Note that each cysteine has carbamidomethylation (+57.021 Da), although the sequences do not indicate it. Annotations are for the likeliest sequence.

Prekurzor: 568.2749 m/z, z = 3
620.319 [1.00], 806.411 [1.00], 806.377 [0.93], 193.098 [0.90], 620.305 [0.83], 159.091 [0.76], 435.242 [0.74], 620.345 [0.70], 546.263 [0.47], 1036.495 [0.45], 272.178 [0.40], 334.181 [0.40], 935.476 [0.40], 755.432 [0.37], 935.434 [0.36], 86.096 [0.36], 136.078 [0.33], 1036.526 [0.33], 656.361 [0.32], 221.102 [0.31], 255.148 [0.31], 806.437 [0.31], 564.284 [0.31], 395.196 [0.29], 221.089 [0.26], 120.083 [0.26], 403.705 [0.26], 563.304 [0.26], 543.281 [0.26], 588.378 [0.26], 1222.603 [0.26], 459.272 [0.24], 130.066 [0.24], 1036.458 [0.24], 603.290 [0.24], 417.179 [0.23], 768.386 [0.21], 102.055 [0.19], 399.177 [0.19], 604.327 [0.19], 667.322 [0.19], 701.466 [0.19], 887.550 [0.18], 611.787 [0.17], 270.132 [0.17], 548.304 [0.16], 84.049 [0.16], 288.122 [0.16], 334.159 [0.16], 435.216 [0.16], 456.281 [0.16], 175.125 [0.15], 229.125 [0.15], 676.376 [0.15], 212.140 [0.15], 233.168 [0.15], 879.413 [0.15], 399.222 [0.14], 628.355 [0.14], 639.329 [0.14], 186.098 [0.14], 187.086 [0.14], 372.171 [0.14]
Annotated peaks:
272.178 → y2 +PR
435.242 → y3 +Y
563.304 → y4 +Q
620.319 → y5 +G
806.411 → y6 +W
403.705 → y6^2
935.434 → y7 +E
1036.495 → y8 +T
611.787 → y9^2 +W
221.089 → b2 +GY
334.181 → b3 +L
667.322 → b5 +FW
768.386 → b6 +T
255.148 → y2-17
546.263 → y4-17
603.290 → y5-17
395.196 → y6-17^2
879.413 → b7-18
193.098 → a2
334.159 → int. FW
372.171 → int. WGQ
417.179 → int. WTE
86.096 → imm L/I
102.055 → imm E
120.083 → imm F
136.078 → imm Y
159.091 → imm W
Top hit: GYLFWTEWGQYPR [99%]
Modifications: none
Formula: C84H107N19O20
Error: +5.2 ppm
Explained intensity: 53%
Cleavages seen: 10 of 12
Source protein: Prolow-density lipoprotein receptor-related protein 1 (LRP1, Q07954)
Protein positions: 2020-2032

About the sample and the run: Source organism: Homo sapiens. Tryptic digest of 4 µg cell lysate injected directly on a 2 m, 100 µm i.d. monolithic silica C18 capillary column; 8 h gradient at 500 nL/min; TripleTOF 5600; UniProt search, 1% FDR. The peptides come from proteins digested with trypsin. Recorded on TripleTOF 5600.